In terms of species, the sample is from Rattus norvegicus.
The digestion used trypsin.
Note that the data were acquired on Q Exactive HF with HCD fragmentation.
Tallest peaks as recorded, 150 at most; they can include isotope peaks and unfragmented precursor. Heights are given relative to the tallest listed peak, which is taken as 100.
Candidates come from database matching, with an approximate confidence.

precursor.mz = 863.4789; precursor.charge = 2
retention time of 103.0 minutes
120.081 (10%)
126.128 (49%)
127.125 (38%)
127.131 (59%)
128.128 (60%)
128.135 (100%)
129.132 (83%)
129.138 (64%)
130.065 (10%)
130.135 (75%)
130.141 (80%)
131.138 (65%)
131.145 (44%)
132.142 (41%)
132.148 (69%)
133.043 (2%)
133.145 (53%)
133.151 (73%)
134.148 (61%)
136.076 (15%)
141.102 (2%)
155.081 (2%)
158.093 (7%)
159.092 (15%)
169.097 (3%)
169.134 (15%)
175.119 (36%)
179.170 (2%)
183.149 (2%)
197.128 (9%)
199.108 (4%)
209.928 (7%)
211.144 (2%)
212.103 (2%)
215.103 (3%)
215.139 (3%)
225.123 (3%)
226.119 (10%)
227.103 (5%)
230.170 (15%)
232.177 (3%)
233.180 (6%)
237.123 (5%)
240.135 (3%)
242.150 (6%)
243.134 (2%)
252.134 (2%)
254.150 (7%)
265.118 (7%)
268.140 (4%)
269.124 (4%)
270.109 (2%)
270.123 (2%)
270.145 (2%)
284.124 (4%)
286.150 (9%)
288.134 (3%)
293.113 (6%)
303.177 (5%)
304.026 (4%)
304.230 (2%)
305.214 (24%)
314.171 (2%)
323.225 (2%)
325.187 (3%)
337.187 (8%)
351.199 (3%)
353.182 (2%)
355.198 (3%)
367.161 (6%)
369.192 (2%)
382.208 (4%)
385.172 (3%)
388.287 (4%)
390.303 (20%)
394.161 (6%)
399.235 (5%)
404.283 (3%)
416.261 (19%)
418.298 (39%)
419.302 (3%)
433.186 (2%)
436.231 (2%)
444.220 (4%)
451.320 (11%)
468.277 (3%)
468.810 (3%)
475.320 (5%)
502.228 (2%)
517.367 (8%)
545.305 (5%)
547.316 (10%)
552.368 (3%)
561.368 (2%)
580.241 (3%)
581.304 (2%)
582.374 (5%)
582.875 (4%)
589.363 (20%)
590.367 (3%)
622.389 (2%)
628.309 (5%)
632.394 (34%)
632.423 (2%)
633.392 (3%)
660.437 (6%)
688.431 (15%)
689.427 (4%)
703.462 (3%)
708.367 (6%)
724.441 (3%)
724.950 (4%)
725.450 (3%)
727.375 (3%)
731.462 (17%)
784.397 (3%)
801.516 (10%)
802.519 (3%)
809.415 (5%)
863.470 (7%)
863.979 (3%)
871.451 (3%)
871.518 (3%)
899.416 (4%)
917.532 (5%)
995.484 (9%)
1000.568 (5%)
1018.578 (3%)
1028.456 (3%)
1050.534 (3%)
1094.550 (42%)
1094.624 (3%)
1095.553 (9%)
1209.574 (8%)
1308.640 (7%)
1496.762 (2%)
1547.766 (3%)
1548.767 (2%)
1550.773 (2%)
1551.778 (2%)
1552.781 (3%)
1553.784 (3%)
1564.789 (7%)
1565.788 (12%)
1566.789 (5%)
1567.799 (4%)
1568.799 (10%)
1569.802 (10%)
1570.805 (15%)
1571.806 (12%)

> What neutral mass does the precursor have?
1724.943 Da = 2 × (m/z − 1.00728).

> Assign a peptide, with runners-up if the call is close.
[TMTpro]-LVDVWTYELQR, probability 0.99

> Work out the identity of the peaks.
126.128 = reporter, 127.125 = reporter, 127.131 = reporter, 128.128 = reporter, 128.135 = reporter, 129.132 = reporter, 129.138 = reporter, 130.135 = reporter, 130.141 = reporter, 131.138 = reporter, 131.145 = reporter, 132.142 = reporter, 132.148 = reporter, 133.145 = reporter, 133.151 = reporter, 134.148 = reporter, 136.076 = Y immonium, 158.093 = y1-NH3, 159.092 = W immonium, 175.119 = y1, 215.103 = internal VD, 215.139 = internal EL-CO, 225.123 = internal EL-H2O, 237.123 = internal TY-CO, 242.150 = internal LQ, 243.134 = internal EL, 265.118 = internal TY, 270.123 = internal WT-H2O, 286.150 = y2-NH3, 288.134 = internal WT, 293.113 = internal YE, 303.177 = y2, 305.214 = tag ion, 314.171 = internal VDV, 390.303 = a1, 394.161 = internal TYE, 399.235 = y3-NH3, 416.261 = y3, 418.298 = b1, 419.302 = b1+i, 502.228 = internal DVWT, 517.367 = b2, 545.305 = y4, 580.241 = internal WTYE, 632.394 = b3, 633.392 = b3+i, 703.462 = a4, 708.367 = y5, 731.462 = b4, 809.415 = y6

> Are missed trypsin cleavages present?
No, none.

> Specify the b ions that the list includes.
b1, b2, b3 and b4.